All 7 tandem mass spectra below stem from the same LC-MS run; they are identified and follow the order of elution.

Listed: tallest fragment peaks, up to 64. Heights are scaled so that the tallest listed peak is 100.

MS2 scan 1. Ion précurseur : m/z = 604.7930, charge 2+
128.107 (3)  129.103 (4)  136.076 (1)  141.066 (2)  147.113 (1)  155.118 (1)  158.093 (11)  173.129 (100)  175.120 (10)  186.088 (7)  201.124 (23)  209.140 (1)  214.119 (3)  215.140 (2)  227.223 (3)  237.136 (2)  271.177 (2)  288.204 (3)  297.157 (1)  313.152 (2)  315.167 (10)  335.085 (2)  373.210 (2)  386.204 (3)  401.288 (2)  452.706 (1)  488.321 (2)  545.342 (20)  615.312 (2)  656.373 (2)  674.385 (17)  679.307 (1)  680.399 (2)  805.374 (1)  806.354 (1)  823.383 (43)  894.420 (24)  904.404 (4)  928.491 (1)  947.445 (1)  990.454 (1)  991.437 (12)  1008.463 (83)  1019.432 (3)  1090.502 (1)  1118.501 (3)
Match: TVNAC[+45.9877]EGSILR 90%
What each peak is: 158.093 is y1-NH3, 173.129 is a2, 175.120 is y1, 186.088 is int NA, 201.124 is b2, 214.119 is int VN, 271.177 is y2-NH3, 288.204 is y2, 297.157 is b3-H2O, 315.167 is b3, 335.085 is int NAC[+45.9877], 386.204 is b4, 401.288 is y3, 488.321 is y4, 545.342 is y5, 656.373 is y6-H2O, 674.385 is y6, 805.374 is y7-H2O, 806.354 is y7-NH3, 823.383 is y7, 894.420 is y8, 990.454 is y9-H2O, 991.437 is y9-NH3, 1008.463 is y9, 1090.502 is y10-NH3

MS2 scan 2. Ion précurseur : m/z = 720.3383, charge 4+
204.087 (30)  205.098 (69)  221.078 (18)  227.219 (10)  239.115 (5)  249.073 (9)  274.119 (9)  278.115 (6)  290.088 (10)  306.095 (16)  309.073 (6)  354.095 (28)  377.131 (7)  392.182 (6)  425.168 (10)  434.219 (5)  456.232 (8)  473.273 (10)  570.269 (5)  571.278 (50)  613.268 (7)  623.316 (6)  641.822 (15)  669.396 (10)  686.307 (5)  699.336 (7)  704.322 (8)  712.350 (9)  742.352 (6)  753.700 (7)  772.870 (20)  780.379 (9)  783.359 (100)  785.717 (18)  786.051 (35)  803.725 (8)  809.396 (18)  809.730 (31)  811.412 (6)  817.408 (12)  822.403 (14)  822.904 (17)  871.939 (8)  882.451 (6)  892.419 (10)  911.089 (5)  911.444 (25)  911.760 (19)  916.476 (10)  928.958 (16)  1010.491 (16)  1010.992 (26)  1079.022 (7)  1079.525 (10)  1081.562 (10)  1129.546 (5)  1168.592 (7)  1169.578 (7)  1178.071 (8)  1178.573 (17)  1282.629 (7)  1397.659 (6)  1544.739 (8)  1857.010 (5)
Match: FGC[+45.9877]VAPTHYNVVFDNSGLKPDHMQR 90%
What each peak is: 205.098 is b2, 221.078 is int C[+45.9877]V-CO, 239.115 is int TH, 249.073 is int C[+45.9877]V, 278.115 is int YN, 306.095 is int GC[+45.9877]V, 354.095 is b3, 377.131 is int GC[+45.9877]VA, 392.182 is y6++, 434.219 is y3, 456.232 is y7++, 571.278 is y4, 641.822 is y11++, 686.307 is y5, 699.336 is y12++, 772.870 is y13++, 783.359 is y6, 785.717 is y20+++, 786.051 is y20+++ iso1, 809.396 is y21+++, 809.730 is y21+++ iso1, 822.403 is y14++, 822.904 is y14++ iso1, 871.939 is y15++, 911.089 is y24+++, 928.958 is y16++, 1010.491 is y17++, 1010.992 is y17++ iso1, 1079.022 is y18++, 1079.525 is y18++ iso1, 1081.562 is y9, 1129.546 is y19++, 1168.592 is y10, 1178.071 is y20++, 1178.573 is y20++ iso1, 1282.629 is y11, 1397.659 is y12, 1544.739 is y13

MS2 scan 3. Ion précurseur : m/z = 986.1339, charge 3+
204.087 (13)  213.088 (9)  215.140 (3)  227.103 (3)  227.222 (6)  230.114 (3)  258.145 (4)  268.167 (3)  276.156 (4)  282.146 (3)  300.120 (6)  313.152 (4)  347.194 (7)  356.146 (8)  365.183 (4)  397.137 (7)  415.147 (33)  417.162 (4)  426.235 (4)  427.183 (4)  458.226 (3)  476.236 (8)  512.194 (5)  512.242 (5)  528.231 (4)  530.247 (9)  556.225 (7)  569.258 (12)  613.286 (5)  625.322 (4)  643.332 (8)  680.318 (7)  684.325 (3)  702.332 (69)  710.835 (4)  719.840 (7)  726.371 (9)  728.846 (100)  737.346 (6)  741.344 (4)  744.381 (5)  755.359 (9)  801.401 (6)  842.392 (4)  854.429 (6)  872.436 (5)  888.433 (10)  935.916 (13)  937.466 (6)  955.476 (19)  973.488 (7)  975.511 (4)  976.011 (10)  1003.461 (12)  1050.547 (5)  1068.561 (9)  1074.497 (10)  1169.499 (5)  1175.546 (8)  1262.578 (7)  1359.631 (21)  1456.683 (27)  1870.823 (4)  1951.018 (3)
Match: LTAEDLTQTIPDSDPPSTADSVPEEAEK 99%
What each peak is: 213.088 is int PD, 215.140 is b2, 227.103 is int PE, 230.114 is int TQ, 258.145 is y2-H2O, 268.167 is b3-H2O, 276.156 is y2, 282.146 is int PPS, 300.120 is int PDS, 347.194 is y3, 356.146 is int PEE, 415.147 is int PDSD, 417.162 is int TAED, 427.183 is int PEEA, 458.226 is y4-H2O, 476.236 is y4, 512.242 is b5-H2O, 530.247 is b5, 556.225 is int PEEAE, 569.258 is int PPSTAD, 625.322 is b6-H2O, 643.332 is b6, 680.318 is y13++, 684.325 is y6-H2O, 702.332 is y6, 719.840 is y14-H2O++, 726.371 is b7-H2O, 728.846 is y14++, 744.381 is b7, 801.401 is y7, 854.429 is b8-H2O, 872.436 is b8, 888.433 is y8, 935.916 is y18++, 955.476 is b9-H2O, 973.488 is b9, 1003.461 is y9, 1068.561 is b10-H2O, 1074.497 is y10, 1175.546 is y11, 1262.578 is y12, 1359.631 is y13, 1456.683 is y14, 1870.823 is y18

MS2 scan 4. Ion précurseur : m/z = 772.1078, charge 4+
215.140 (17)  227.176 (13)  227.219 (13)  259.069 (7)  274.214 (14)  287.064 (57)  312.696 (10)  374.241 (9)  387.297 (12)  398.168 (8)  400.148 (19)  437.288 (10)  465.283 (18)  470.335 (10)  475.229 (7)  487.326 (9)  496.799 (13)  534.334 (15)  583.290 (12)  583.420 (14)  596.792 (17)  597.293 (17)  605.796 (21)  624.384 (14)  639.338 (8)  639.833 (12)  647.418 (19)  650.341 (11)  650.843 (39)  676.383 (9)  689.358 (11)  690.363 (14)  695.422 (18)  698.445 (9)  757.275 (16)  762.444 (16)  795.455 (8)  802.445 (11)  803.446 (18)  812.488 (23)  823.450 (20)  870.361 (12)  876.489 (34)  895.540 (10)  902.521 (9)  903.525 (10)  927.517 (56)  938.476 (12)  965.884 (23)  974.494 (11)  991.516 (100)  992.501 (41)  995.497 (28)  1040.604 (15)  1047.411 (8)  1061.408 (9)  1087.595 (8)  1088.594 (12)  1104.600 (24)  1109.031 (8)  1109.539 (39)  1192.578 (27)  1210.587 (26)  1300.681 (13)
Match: C[+45.9877]HLQDNIYTMSHYYDYPSIAHLVQK 90%
What each peak is: 259.069 is a2, 287.064 is b2, 312.696 is y5++, 374.241 is y3, 400.148 is b3, 487.326 is y4, 496.799 is y9++, 624.384 is y5, 695.422 is y6, 757.275 is b6, 870.361 is b7, 895.540 is y8, 965.884 is b15++, 1047.411 is b16++

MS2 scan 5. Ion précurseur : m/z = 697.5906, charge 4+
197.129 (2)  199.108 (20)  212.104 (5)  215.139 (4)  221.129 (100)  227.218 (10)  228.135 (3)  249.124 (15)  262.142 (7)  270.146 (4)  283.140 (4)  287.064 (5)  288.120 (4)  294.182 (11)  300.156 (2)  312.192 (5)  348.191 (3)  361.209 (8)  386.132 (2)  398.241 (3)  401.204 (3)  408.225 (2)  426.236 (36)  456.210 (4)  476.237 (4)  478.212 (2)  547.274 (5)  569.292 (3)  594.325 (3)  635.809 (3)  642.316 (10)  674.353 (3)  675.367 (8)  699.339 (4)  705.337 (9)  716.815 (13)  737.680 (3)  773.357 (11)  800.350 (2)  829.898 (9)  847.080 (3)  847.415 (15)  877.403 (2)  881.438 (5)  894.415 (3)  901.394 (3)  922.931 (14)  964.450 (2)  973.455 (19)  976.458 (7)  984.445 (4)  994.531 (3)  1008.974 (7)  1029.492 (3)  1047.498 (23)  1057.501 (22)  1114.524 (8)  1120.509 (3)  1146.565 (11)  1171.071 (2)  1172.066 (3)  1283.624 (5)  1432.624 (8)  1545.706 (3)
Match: TFPTINPATGEIIC[+45.9877]HVAEGDKADVDK 90%
What each peak is: 197.129 is int TI-H2O, 199.108 is int PT, 212.104 is int NP, 215.139 is int TI, 221.129 is a2, 228.135 is int IN, 249.124 is b2, 262.142 is y2, 270.146 is int PAT, 283.140 is y8+++, 287.064 is int C[+45.9877]H, 288.120 is int TGE, 294.182 is int PTI-H2O, 300.156 is int GEI, 312.192 is int PTI, 361.209 is y3, 386.132 is int C[+45.9877]HV, 401.204 is int TGEI, 426.236 is int PTIN, 456.210 is int PATGE, 476.237 is y4, 478.212 is y13+++, 547.274 is y5, 569.292 is int PATGEI, 594.325 is int PTINPA, 642.316 is y12++, 674.353 is b6, 675.367 is y6, 705.337 is y20+++, 716.815 is y13++, 773.357 is y14++, 829.898 is y15++, 847.080 is y24+++, 847.415 is y8, 894.415 is y16++, 922.931 is y17++, 964.450 is y18-H2O++, 973.455 is y18++, 976.458 is y9, 1008.974 is y19++, 1029.492 is y10-H2O, 1047.498 is y10, 1057.501 is y20++, 1114.524 is y21++, 1146.565 is y11, 1171.071 is y22++, 1283.624 is y12, 1432.624 is y13, 1545.706 is y14

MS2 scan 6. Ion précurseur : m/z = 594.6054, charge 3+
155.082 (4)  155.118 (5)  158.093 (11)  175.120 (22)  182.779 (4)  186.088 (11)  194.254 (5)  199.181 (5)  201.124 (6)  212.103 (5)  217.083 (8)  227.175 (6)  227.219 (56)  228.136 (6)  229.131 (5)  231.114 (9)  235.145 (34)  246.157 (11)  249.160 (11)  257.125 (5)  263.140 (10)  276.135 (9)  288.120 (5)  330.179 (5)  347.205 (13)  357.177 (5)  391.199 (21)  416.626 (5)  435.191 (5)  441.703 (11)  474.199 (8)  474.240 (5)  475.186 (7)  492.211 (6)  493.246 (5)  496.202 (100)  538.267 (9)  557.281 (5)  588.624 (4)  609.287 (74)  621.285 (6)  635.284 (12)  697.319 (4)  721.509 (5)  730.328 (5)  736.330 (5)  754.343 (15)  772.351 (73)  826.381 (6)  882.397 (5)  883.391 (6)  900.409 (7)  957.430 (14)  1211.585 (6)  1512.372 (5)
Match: YVQFTDAGQYLC[+45.9877]TAR 90%
What each peak is: 158.093 is y1-NH3, 175.120 is y1, 186.088 is int GQ, 217.083 is int TD, 228.136 is int VQ, 229.131 is y2-NH3, 235.145 is a2, 246.157 is y2, 257.125 is int AGQ, 263.140 is b2, 276.135 is int QF, 288.120 is int TDA, 330.179 is y3-NH3, 347.205 is y3, 391.199 is b3, 435.191 is int FTDA, 441.703 is y7-H2O++, 492.211 is int QFTD, 496.202 is y4, 538.267 is b4, 609.287 is y5, 736.330 is b6-H2O, 754.343 is b6, 772.351 is y6, 882.397 is b8, 883.391 is y7-NH3, 900.409 is y7, 957.430 is y8

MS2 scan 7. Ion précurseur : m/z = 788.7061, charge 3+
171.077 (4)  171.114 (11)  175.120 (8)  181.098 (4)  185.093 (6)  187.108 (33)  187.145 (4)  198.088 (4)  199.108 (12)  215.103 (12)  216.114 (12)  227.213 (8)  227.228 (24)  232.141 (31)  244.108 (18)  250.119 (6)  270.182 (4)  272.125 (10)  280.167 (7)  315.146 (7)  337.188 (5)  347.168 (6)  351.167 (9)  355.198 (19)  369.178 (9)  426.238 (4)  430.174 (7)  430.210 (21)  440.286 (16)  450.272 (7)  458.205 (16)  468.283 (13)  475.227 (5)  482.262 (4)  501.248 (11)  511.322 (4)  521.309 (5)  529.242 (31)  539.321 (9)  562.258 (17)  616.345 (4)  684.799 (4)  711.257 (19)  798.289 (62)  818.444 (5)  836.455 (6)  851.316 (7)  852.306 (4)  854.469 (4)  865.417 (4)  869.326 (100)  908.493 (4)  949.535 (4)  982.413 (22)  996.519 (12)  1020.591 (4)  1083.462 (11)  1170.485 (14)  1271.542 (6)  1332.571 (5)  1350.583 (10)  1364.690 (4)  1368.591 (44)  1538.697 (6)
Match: DVGWAPSIGLPTSTIASC[+45.9877]SQDGR 90%
What each peak is: 171.114 is int IG, 175.120 is y1, 181.098 is int PT-H2O, 185.093 is int PS, 187.108 is a2, 199.108 is int PT, 215.103 is b2, 216.114 is int GW-CO, 232.141 is y2, 244.108 is int GW, 272.125 is b3, 315.146 is int GWA, 347.168 is y3, 355.198 is int PSIG, 430.210 is a4, 458.205 is b4, 468.283 is int PSIGL, 475.227 is y4, 501.248 is a5, 529.242 is b5, 562.258 is y5, 684.799 is y13++, 711.257 is y6, 798.289 is y7, 851.316 is y8-H2O, 852.306 is y8-NH3, 865.417 is b9-H2O, 869.326 is y8, 982.413 is y9, 996.519 is b10, 1083.462 is y10, 1170.485 is y11, 1271.542 is y12, 1350.583 is y13-H2O, 1364.690 is b14-H2O, 1368.591 is y13, 1538.697 is y15

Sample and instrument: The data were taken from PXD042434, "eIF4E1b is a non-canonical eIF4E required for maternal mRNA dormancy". The sample was taken from Danio rerio. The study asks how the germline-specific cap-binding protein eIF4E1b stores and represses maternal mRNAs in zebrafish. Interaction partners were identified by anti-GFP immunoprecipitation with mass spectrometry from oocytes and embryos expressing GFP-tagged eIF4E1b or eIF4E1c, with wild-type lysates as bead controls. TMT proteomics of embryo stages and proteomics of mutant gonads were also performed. The protein sample was treated with trypsin for digestion. Ion dissociation was performed by HCD.